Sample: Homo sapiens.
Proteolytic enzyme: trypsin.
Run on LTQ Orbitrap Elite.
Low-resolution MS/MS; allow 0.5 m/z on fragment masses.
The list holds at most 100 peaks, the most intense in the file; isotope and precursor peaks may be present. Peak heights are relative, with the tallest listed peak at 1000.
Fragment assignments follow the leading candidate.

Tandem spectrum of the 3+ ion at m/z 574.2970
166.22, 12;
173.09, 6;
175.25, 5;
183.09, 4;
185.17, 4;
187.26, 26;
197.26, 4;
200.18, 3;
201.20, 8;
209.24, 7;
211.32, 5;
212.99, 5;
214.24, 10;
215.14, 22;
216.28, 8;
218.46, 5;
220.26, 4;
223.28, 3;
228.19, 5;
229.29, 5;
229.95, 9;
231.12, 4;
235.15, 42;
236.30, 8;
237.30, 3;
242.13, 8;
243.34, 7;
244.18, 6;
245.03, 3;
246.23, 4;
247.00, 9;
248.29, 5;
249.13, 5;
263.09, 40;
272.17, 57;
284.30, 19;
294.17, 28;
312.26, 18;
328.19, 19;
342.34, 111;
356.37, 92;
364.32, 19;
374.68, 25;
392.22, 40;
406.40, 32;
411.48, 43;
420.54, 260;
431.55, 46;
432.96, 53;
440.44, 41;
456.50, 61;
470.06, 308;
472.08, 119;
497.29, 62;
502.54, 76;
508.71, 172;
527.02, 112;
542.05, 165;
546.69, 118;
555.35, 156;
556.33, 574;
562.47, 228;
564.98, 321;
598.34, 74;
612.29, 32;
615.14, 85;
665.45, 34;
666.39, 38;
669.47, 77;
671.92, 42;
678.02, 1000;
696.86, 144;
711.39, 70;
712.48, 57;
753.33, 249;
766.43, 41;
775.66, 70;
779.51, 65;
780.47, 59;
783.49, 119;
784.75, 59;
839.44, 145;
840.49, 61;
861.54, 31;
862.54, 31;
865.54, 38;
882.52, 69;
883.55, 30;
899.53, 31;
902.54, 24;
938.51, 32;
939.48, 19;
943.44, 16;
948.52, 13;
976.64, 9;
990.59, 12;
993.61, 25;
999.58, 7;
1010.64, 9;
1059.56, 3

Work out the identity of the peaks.
555.35 -> y5+, 612.29 -> y6+ +G, 669.47 -> y7+ +G, 783.49 -> y8+ +N, 392.22 -> y8++, 882.52 -> y9+ +V, 562.47 -> y11++ +IQ, 235.15 -> b4++, 598.34 -> b5+ +E, 711.39 -> b6+ +I, 356.37 -> b6++, 839.44 -> b7+ +Q, 420.54 -> b7++, 938.51 -> b8+ +V, 470.06 -> b8++, 527.02 -> b9++ +N, 766.43 -> y8-NH3+, 294.17 -> a3+, 546.69 -> b10-H2O++ or b10-NH3++, 840.49 -> b7+ M+1, 883.55 -> y9+ M+1, 939.48 -> b8+ M+1

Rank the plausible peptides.
AHLM[Oxidation]EIQVNGGTVAEK[Label:13C(6)15N(2)], 98%

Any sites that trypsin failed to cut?
Missed sites: 0.

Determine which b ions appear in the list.
b4, b5, b6, b7, b8 and b9.

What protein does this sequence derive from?
Large ribosomal subunit protein uL3 (RPL3, P39023), residues 178 to 193.